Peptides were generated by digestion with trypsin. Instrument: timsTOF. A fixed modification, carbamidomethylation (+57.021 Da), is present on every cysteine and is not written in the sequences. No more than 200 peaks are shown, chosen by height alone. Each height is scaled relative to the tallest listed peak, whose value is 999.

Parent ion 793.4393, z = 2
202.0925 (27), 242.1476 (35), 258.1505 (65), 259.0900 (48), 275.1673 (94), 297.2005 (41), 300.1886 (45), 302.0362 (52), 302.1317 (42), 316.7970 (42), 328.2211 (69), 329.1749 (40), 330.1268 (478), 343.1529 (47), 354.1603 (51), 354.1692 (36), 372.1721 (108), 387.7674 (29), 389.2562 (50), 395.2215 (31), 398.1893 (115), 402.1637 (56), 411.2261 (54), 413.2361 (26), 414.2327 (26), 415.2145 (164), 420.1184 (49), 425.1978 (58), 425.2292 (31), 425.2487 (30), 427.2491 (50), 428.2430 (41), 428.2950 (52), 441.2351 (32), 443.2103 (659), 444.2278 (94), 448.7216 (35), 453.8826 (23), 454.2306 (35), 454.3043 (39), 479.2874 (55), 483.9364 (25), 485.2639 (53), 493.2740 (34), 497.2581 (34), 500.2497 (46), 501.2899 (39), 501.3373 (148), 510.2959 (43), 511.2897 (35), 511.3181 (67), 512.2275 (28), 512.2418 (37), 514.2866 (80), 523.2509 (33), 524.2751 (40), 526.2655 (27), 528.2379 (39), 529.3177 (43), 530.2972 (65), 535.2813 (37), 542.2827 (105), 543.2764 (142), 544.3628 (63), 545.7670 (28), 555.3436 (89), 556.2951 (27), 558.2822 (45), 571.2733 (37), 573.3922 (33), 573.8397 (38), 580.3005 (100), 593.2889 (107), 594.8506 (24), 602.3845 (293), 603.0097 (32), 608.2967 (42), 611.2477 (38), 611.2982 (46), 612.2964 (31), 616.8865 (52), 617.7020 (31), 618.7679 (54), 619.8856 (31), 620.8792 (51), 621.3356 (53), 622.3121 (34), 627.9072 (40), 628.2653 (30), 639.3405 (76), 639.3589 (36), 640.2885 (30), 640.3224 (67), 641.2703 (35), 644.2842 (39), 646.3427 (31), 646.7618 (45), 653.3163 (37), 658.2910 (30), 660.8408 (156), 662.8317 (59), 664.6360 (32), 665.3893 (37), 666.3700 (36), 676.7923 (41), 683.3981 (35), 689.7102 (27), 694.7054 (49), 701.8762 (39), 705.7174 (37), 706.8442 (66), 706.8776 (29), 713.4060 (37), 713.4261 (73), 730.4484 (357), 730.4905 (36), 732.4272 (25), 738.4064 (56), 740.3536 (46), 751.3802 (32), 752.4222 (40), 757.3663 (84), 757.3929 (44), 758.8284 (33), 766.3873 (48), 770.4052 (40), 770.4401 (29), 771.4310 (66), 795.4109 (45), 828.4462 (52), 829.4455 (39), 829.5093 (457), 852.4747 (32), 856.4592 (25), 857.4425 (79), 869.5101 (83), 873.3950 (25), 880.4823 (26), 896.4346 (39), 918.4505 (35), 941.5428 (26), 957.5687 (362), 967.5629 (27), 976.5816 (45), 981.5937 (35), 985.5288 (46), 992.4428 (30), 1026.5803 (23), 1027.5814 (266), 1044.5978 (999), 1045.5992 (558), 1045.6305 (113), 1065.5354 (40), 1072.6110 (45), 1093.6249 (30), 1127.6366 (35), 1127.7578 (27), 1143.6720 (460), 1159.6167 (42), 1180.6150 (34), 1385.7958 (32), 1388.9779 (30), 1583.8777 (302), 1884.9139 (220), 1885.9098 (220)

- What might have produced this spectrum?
  AEELVSQVQTLIQK
Probability correct: 99%

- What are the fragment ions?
  242.1476: internal IQ
259.0900: internal EE
275.1673: y2
300.1886: internal LVS
302.1317: a3
328.2211: internal TLI
330.1268: b3
372.1721: internal EEL
414.2327: internal VSQV
415.2145: a4
425.1978: b4-H2O
443.2103: b4
479.2874: y8(2+)
501.3373: y4
514.2866: y9-NH3(2+)
524.2751: b5-H2O
542.2827: b5
602.3845: y5
611.2982: b6-H2O
612.2964: b6-H2O+i
713.4060: y6-NH3
730.4484: y6
757.3663: b7
829.5093: y7
957.5687: y8
1026.5803: y9-H2O
1027.5814: y9-NH3
1044.5978: y9
1045.5992: y9+i
1143.6720: y10
1180.6150: b11-H2O
1385.7958: y12

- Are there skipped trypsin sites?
  No.

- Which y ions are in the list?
  y2, y4, y5, y6, y7, y8, y9, y10 and y12.